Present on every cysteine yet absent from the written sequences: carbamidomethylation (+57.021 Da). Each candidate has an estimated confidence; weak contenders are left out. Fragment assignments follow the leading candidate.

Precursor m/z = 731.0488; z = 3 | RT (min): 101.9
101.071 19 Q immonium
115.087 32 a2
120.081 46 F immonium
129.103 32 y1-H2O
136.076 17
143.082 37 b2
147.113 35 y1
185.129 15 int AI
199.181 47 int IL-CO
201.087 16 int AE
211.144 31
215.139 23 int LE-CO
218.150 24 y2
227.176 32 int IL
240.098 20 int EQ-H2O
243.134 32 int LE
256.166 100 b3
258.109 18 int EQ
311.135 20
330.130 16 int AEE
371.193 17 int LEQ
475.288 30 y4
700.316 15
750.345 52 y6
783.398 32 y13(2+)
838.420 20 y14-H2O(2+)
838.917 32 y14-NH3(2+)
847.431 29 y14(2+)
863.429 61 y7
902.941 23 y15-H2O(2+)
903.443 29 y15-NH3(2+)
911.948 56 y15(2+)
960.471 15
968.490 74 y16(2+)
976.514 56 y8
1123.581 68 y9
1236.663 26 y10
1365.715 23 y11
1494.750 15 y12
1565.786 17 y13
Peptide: AAILEQAEELFLLCDKEAK
Confidence: secure, 99%
PTMs: only the fixed ones
Molecular formula: C97H159N23O32S
Explained intensity: 93%
Backbone bonds with an ion: 15 of 18
From protein: EF-hand calcium-binding domain-containing protein 4A (CRACR2B, Q8N4Y2)
Location: 28-46
Observed mass: 2190.125 Da
Residues the ladder does not order: C14-D15, K16-E17

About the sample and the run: Organism of origin: Homo sapiens. Sample details: material: bladder tissue; method: LC-MS/MS, Q Exactive HF. For digestion, trypsin was used. The data were collected using HCD fragmentation.